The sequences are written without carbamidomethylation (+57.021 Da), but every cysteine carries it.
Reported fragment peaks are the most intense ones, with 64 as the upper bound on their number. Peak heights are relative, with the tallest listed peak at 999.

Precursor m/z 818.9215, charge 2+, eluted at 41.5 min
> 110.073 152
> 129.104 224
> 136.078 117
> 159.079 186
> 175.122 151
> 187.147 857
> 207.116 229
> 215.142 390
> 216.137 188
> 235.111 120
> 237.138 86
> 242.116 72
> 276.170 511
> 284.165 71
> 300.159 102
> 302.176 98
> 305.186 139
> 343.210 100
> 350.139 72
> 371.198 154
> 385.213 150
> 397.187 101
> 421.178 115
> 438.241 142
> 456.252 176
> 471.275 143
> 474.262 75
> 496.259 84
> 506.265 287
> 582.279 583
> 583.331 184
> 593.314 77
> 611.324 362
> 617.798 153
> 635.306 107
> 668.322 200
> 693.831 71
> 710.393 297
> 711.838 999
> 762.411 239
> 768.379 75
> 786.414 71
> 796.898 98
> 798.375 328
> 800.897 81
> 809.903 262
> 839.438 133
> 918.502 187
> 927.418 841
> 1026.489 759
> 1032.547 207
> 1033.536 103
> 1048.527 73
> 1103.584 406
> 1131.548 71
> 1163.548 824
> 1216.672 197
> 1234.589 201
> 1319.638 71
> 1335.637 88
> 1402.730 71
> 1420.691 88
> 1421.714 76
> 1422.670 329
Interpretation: AYN(+0.98)AIANGVGETAVSAK
Posterior probability: 99%
Mods: deamidation on N3 | Calculated monoisotopic mass: 1635.8104 Da | Precursor error: +11.0 ppm | Cleavages seen: 8 of 16 | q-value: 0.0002 | Protein's organism: Brochothrix thermosphacta | Observed mass: 1635.828 Da | Residues the ladder does not order: A1-Y2, G8-V9, G10-V14, S15-K17
Fragment assignments:
> 110.073 152 = none
> 129.104 224 = y1-H2O
> 136.078 117 = Y immonium
> 159.079 186 = none
> 175.122 151 = none
> 187.147 857 = none
> 207.116 229 = a2
> 215.142 390 = none
> 216.137 188 = none
> 235.111 120 = b2
> 237.138 86 = none
> 242.116 72 = none
> 276.170 511 = none
> 284.165 71 = none
> 300.159 102 = none
> 302.176 98 = none
> 305.186 139 = y3
> 343.210 100 = none
> 350.139 72 = b3
> 371.198 154 = none
> 385.213 150 = none
> 397.187 101 = none
> 421.178 115 = b4
> 438.241 142 = none
> 456.252 176 = none
> 471.275 143 = none
> 474.262 75 = none
> 496.259 84 = none
> 506.265 287 = none
> 582.279 583 = none
> 583.331 184 = none
> 593.314 77 = none
> 611.324 362 = none
> 617.798 153 = none
> 635.306 107 = none
> 668.322 200 = none
> 693.831 71 = none
> 710.393 297 = none
> 711.838 999 = none
> 762.411 239 = y8
> 768.379 75 = none
> 786.414 71 = none
> 796.898 98 = none
> 798.375 328 = none
> 800.897 81 = none
> 809.903 262 = none
> 839.438 133 = none
> 918.502 187 = y10
> 927.418 841 = none
> 1026.489 759 = none
> 1032.547 207 = y11
> 1033.536 103 = none
> 1048.527 73 = none
> 1103.584 406 = y12
> 1131.548 71 = none
> 1163.548 824 = none
> 1216.672 197 = y13
> 1234.589 201 = none
> 1319.638 71 = none
> 1335.637 88 = none
> 1402.730 71 = y15
> 1420.691 88 = none
> 1421.714 76 = none
> 1422.670 329 = none

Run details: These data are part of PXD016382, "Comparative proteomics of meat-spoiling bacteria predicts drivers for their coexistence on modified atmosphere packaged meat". Experimental condition: material: bacterial cells; medium: meat simulation medium; time: exponential growth phase. Digestion enzyme: trypsin. Acquisition details: instrument Q Exactive HF-X, fragmentation HCD.